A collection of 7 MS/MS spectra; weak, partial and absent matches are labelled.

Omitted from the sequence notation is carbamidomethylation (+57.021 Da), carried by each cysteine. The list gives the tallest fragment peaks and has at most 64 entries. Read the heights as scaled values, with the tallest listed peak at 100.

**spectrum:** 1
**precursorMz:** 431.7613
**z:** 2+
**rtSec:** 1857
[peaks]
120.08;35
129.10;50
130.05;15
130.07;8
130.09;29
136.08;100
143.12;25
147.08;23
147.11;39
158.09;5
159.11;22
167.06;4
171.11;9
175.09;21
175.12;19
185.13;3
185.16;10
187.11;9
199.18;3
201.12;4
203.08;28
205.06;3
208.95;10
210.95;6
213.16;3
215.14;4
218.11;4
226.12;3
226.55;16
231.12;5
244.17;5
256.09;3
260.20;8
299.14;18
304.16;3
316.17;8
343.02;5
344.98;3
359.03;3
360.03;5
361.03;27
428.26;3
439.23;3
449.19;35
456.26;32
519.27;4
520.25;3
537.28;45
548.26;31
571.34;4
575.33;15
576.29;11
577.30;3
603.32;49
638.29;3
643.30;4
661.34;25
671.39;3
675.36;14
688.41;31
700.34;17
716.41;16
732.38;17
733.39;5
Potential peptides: {"RLGEFIK": 0.75, "none of these": 0.25}
Matched peaks: 147.11 = y1; 260.20 = y2; 456.26 = b4; 603.32 = b5; 716.41 = b6; 129.10 = y1-H2O; 130.09 = y1-NH3; 439.23 = b4-NH3; 428.26 = a4; 575.33 = a5; 688.41 = a6; 120.08 = immonium F
Probable second peptide in the scan: MALVGCGR, charge 2, m/z 432.22; its peaks: 175.12 = y1; 203.08 = b2; 316.17 = b3; 449.19 = y4; 548.26 = y5; 661.34 = y6; 732.38 = y7

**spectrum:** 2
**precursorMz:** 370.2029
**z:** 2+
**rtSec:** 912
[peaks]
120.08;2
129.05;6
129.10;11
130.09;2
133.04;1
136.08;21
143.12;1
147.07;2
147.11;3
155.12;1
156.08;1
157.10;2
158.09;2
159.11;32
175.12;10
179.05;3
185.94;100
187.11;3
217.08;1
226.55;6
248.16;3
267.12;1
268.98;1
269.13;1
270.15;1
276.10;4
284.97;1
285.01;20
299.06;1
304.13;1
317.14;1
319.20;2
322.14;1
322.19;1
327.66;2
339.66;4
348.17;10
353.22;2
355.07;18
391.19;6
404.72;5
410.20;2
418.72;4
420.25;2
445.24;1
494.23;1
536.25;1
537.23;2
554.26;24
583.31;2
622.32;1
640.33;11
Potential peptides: {"VGYTATK": 0.99}
Mods: none
Precursor error: +0.1 ppm
Share of listed intensity explained: 17%
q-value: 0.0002
Protein's organism: Fervidobacterium pennivorans
Residues the ladder does not order: none
Matched peaks: 147.11 = y1; 248.16 = y2; 319.20 = y3; 420.25 = y4; 583.31 = y5; 640.33 = y6; 157.10 = b2; 130.09 = y1-NH3; 622.32 = y6-H2O; 129.10 = a2; 136.08 = immonium Y

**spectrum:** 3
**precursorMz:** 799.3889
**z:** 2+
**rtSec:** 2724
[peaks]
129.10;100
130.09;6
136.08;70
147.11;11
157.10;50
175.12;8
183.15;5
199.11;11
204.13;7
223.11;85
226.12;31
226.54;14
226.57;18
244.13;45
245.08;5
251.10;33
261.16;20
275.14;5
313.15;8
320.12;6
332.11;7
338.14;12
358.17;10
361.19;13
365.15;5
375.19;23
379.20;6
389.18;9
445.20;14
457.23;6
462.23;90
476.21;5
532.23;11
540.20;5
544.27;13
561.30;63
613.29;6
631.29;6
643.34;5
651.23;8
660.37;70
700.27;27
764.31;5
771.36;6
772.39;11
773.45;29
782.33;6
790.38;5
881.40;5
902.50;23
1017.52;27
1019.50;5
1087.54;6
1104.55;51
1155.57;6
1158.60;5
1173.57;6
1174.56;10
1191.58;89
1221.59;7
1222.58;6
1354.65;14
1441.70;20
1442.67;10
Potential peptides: {"GVSYSSDEIVVSNGGK": 0.99}
Mods: none
Precursor error: +0.1 ppm
Share of listed intensity explained: 77%
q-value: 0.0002
Protein's organism: Fervidobacterium pennivorans
Residues the ladder does not order: G1-V2
Matched peaks: 147.11 = y1; 204.13 = y2; 261.16 = y3; 375.19 = y4; 462.23 = y5; 561.30 = y6; 660.37 = y7; 773.45 = y8; 902.50 = y9; 1017.52 = y10; 1104.55 = y11; 1191.58 = y12; 1354.65 = y13; 157.10 = b2; 244.13 = b3; 130.09 = y1-NH3; 643.34 = y7-NH3; 1173.57 = y12-H2O; 1174.56 = y12-NH3; 226.12 = b3-H2O; 389.18 = b4-H2O; 476.21 = b5-H2O; 129.10 = a2; 790.38 = precursor-H2O²⁺; 223.11 = int. SY-CO; 245.08 = int. DE; 251.10 = int. SY; 320.12 = int. SYS-H2O; 332.11 = int. SDE; 338.14 = int. SYS; 136.08 = immonium Y

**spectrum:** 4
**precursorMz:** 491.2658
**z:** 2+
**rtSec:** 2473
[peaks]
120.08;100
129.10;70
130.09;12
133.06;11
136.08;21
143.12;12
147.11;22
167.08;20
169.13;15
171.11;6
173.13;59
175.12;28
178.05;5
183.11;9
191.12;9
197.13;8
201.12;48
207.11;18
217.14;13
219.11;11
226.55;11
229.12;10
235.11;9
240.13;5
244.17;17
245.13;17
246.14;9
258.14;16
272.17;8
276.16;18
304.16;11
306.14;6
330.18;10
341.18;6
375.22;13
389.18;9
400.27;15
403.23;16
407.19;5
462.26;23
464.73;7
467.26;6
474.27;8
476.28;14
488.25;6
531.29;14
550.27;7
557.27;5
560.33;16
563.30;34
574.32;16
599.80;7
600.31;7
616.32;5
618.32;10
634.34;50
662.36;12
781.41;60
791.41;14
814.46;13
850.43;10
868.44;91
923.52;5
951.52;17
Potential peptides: {"ISFATSVEK": 0.99}
Mods: none
Precursor error: -0.8 ppm
Share of listed intensity explained: 61%
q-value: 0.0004
Protein's organism: Fervidobacterium pennivorans
Residues the ladder does not order: none
Matched peaks: 147.11 = y1; 276.16 = y2; 375.22 = y3; 462.26 = y4; 563.30 = y5; 634.34 = y6; 781.41 = y7; 868.44 = y8; 201.12 = b2; 129.10 = y1-H2O; 130.09 = y1-NH3; 258.14 = y2-H2O; 850.43 = y8-H2O; 183.11 = b2-H2O; 330.18 = b3-H2O; 173.13 = a2; 191.12 = int. FA-CO; 207.11 = int. SF-CO; 219.11 = int. FA; 229.12 = int. VE; 235.11 = int. SF; 306.14 = int. SFA; 407.19 = int. SFAT; 120.08 = immonium F

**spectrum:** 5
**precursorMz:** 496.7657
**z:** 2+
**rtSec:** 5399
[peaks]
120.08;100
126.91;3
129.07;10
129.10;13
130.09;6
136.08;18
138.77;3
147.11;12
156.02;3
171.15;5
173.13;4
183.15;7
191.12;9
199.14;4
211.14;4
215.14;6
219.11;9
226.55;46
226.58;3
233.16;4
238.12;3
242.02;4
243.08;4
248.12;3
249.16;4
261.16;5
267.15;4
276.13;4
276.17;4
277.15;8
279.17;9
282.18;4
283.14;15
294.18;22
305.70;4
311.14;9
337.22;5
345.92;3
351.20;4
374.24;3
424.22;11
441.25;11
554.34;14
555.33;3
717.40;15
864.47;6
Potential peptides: {"GAFYLFFK": 0.99}
Mods: none
Precursor error: +0.1 ppm
Share of listed intensity explained: 66%
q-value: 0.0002
Protein's organism: Fervidobacterium pennivorans
Residues the ladder does not order: G1-A2
Matched peaks: 147.11 = y1; 294.18 = y2; 441.25 = y3; 554.34 = y4; 717.40 = y5; 864.47 = y6; 129.07 = b2; 276.13 = b3; 129.10 = y1-H2O; 130.09 = y1-NH3; 277.15 = y2-NH3; 424.22 = y3-NH3; 191.12 = int. AF-CO; 219.11 = int. AF; 233.16 = int. LF-CO; 261.16 = int. LF; 283.14 = int. FY-CO; 311.14 = int. FY; 120.08 = immonium F; 136.08 = immonium Y

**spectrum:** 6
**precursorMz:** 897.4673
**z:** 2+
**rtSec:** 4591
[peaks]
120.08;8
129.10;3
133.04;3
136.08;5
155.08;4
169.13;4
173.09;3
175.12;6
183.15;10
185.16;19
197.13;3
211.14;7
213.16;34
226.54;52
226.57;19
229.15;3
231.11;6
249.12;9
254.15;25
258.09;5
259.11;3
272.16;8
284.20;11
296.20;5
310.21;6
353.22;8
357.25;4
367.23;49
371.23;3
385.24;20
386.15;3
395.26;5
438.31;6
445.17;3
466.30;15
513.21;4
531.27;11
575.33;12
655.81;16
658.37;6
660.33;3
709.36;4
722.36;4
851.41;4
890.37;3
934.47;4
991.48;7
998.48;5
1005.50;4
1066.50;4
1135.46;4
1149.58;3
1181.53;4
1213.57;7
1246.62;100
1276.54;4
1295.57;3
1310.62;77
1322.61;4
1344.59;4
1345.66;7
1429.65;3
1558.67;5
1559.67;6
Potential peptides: {"LVATVPGSAFEM(ox)PGFVR": 0.99}
Mods: oxidation on M12
Precursor error: +1.0 ppm
Share of listed intensity explained: 64%
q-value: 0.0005
Protein's organism: Fervidobacterium pennivorans
Residues the ladder does not order: L1-V2, G7-A9, P13-V16
Matched peaks: 175.12 = y1; 575.33 = y5; 722.36 = y6; 851.41 = y7; 998.48 = y8; 1213.57 = y11; 1310.62 = y12; 655.81 = y12²⁺; 213.16 = b2; 284.20 = b3; 385.24 = b4; 658.37 = y6-CH4SO; 1246.62 = y12-CH4SO; 367.23 = b4-H2O; 466.30 = b5-H2O; 185.16 = a2; 357.25 = a4; 155.08 = int. PG; 169.13 = int. VP-CO; 173.09 = int. AT; 197.13 = int. VP; 254.15 = int. VPG; 272.16 = int. VAT; 371.23 = int. VATV; 120.08 = immonium F

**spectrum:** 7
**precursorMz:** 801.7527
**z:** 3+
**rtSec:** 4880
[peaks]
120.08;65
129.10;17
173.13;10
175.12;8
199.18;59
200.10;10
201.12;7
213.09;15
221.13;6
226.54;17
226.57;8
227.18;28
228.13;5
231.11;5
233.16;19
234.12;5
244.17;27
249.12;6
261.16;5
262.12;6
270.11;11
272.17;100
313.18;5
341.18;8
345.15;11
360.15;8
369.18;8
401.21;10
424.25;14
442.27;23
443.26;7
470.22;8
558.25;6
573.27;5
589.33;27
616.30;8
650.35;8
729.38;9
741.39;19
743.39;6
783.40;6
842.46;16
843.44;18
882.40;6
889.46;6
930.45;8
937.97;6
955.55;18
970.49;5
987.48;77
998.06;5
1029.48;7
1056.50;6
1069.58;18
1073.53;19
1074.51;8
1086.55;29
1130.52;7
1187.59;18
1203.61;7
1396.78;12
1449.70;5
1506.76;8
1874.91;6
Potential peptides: {"LLSEGKDVINFTVGEPDFPTPK": 0.99}
Mods: none
Precursor error: -0.3 ppm
Share of listed intensity explained: 58%
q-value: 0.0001
Protein's organism: Fervidobacterium pennivorans
Residues the ladder does not order: S3-D7, P16-D17, P19-T20, P21-K22
Matched peaks: 244.17 = y2; 442.27 = y4; 589.33 = y5; 401.21 = y7²⁺; 930.45 = y8; 987.48 = y9; 1086.55 = y10; 1187.59 = y11; 227.18 = b2; 743.39 = b7; 842.46 = b8; 955.55 = b9; 1069.58 = b10; 129.10 = y1-H2O; 424.25 = y4-H2O; 783.40 = y7-H2O; 650.35 = b12-H2O²⁺; 199.18 = a2; 173.13 = int. LS-CO; 201.12 = int. LS; 213.09 = int. PD; 221.13 = int. FT-CO; 228.13 = int. IN; 231.11 = int. FT-H2O; 234.12 = int. NF-CO; 249.12 = int. FT; 262.12 = int. NF; 360.15 = int. PDF; 558.25 = int. PDFPT; 120.08 = immonium F

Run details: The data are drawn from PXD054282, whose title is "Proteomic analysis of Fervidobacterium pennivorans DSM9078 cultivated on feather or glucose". This one is from Fervidobacterium pennivorans DSM 9078. The digesting enzyme was trypsin. Spectrometer: Orbitrap Exploris 480.